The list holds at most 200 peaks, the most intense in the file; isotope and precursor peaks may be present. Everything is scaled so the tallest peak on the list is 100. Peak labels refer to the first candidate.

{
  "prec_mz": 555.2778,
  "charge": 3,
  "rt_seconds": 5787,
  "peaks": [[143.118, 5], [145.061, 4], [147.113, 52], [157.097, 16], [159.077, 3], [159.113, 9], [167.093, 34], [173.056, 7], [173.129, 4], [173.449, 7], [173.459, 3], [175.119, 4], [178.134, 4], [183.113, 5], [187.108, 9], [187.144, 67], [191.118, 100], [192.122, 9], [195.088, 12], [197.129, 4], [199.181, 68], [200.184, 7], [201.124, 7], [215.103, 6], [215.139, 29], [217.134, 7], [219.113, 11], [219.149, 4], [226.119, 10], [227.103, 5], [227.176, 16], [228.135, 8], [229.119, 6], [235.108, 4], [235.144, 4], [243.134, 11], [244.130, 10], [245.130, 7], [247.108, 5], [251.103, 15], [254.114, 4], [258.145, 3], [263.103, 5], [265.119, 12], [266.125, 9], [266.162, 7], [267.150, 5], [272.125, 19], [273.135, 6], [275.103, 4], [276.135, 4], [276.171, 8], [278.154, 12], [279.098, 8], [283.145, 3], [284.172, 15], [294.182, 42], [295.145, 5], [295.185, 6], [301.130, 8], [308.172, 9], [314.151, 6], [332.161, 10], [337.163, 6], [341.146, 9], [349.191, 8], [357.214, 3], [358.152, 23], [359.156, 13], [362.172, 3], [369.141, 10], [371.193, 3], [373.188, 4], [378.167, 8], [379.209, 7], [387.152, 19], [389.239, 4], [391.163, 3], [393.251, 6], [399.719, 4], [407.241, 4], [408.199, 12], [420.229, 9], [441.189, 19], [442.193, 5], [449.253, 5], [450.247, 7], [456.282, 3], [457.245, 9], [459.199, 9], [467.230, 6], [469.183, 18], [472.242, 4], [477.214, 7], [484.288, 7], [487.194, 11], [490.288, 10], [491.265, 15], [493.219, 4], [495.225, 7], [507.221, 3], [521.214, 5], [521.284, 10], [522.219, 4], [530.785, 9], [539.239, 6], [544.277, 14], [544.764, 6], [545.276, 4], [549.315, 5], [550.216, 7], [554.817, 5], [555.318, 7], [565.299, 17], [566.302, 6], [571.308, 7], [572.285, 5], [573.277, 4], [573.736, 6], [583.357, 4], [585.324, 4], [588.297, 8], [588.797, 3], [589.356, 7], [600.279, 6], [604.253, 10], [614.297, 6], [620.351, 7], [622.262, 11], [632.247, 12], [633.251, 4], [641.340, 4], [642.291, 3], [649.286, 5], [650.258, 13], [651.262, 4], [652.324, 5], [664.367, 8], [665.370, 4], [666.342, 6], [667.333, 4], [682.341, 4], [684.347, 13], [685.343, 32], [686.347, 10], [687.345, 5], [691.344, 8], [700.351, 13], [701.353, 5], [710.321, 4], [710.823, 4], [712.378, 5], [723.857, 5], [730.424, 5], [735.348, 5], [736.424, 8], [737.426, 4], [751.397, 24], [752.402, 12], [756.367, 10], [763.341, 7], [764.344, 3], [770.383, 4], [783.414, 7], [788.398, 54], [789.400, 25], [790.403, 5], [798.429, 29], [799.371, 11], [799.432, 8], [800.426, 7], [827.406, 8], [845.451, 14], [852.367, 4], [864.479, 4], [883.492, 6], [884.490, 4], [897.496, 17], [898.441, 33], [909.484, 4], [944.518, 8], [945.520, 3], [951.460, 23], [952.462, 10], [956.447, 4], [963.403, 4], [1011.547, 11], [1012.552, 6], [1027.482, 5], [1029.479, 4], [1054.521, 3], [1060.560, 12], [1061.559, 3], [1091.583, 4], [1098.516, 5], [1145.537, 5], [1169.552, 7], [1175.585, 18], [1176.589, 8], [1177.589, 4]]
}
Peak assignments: 147.11 is y1 +K, 294.18 is y2 +F, 457.25 is y3 +Y, 544.28 is y4 +S, 691.34 is y5 +F, 788.40 is y6 +P, 951.46 is y7 +Y, 544.76 is y8^2 +H, 1145.54 is y9 +G, 573.28 is y9^2, 227.18 is b2 +LL, 276.17 is y2-H2O, 770.38 is y6-H2O, 467.23 is y7-H2O^2, 710.32 is y11-H2O^2, 199.18 is a2, 314.15 is int. PFS-H2O, 332.16 is int. PFS, 358.15 is int. YGH, 487.19 is int. EYGH, 495.23 is int. YPFS, 521.21 is int. YGHY, 642.29 is int. PFSYF, 200.18 is a2 M+1, 295.19 is y2 M+1, 545.28 is y4 M+1, 710.82 is y11-H2O^2 M+1, 789.40 is y6 M+1, 790.40 is y6 M+2, 952.46 is y7 M+1
Suggested sequence: LLEYGHYPFSYFK, probability 0.99
PTMs: none | Elemental formula: C84H110N16O20 | Monoisotopic mass: 1662.8082 Da | Precursor mass error: +2.0 ppm | Backbone bonds with an ion: 10 of 12 | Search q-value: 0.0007 | Taxon: Fusobacterium nucleatum | Neutral mass: 1662.812 Da

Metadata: Sample source (organism): Fusobacterium nucleatum subsp. nucleatum ATCC 23726. The sample: strain: ATCC 23726; material: cells; genome: NZ_CP028109.1. The proteins were cleaved with trypsin. The instrument in this experiment was Orbitrap Fusion; ions were fragmented by HCD.